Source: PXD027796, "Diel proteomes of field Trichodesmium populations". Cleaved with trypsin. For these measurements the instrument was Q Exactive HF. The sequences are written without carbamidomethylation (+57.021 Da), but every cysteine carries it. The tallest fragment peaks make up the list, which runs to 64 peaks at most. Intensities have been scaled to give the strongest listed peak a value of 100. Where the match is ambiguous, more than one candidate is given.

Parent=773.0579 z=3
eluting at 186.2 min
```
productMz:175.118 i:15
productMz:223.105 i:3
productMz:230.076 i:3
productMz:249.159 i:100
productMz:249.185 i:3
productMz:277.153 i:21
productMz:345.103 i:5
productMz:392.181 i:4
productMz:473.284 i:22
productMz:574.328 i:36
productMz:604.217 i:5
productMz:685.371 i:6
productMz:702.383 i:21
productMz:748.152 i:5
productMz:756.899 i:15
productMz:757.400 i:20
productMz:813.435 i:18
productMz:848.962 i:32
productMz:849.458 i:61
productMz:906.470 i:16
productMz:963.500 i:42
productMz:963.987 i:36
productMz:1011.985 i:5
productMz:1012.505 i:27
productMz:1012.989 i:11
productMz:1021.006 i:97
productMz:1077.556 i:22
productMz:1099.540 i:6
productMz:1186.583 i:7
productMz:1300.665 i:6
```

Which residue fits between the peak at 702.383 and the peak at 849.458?
The residue mass of phenylalanine (F) is 147.068, which matches the gap of 147.075.

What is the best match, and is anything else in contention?
YLDNDALGRLSSYFQTGQLR [high, 99%]

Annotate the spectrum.
a2 249.159
y18++ 1021.006
y7 849.458
y17++ 963.500
y5 574.328
y15++ 848.962
y8 1012.505
y19++ 1077.556
y4 473.284
y6 702.383
b2 277.153
y13++ iso1 757.400
y14++ 813.435
y16++ 906.470
y1 175.118
y13++ 756.899
y10 1186.583
y9 1099.540
y6-NH3 685.371
b5-NH3 604.217
y18-H2O++ 1011.985
internal DND 345.103
b3 392.181
internal DN 230.076